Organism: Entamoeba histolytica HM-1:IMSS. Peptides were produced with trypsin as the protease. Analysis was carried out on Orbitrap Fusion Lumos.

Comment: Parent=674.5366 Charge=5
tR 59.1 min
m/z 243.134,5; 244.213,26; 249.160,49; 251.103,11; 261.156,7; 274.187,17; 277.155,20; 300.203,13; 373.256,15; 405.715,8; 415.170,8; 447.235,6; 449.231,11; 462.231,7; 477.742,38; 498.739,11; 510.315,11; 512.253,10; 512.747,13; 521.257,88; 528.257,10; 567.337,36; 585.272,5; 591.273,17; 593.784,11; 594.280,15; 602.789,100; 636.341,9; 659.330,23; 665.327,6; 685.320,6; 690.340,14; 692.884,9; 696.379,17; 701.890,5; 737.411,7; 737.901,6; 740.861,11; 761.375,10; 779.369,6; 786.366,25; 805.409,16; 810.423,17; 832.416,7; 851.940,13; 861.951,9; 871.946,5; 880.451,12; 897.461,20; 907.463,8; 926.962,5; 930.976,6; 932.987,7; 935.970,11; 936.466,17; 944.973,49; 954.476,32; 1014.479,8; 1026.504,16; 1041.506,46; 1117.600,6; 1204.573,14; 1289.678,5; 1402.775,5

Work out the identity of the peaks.
274.19 (y2+ +VR) | 373.26 (y3+ +V) | 510.32 (y4+ +H) | 567.34 (y5+ +G) | 696.38 (y6+ +E) | 810.42 (y7+ +N) | 405.72 (y7++) | 897.46 (y8+ +S) | 449.23 (y8++) | 954.48 (y9+ +G) | 477.74 (y9++) | 1041.51 (y10+ +S) | 521.26 (y10++) | 1204.57 (y11+ +Y) | 602.79 (y11++) | 659.33 (y12++ +L) | 740.86 (y13++ +Y) | 665.33 (b6+) | 779.37 (b7+ +N) | 907.46 (b8+ +K) | 1117.60 (b10+ +PI) | 1289.68 (b12+ +TA) | 1402.78 (b13+ +L) | 701.89 (b13++) | 737.41 (b14++ +A) | 851.94 (b16++ +ND) | 880.45 (b17++ +G) | 944.97 (b18++ +E) | 1026.50 (b19++ +Y) | 936.47 (y9-H2O+) | 512.25 (y10-H2O++) | 512.75 (y10-NH3++) | 593.78 (y11-H2O++) | 594.28 (y11-NH3++) | 636.34 (b12-H2O++) | 692.88 (b13-H2O++) | 871.95 (b17-NH3++) | 935.97 (b18-H2O++) | 243.13 (internal IE) | 249.16 (internal YL-CO) | 251.10 (internal YS) | 277.16 (internal YL)

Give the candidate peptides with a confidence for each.
- EVIEGHNKPITALANDGEYLYSGSNEGHVVR (prob. 0.99)

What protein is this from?
WD repeat protein (EHI_118160, C4LZ00), residues 313 to 343.

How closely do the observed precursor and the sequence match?
Error +1.0 ppm vs. calculated m/z 674.5359.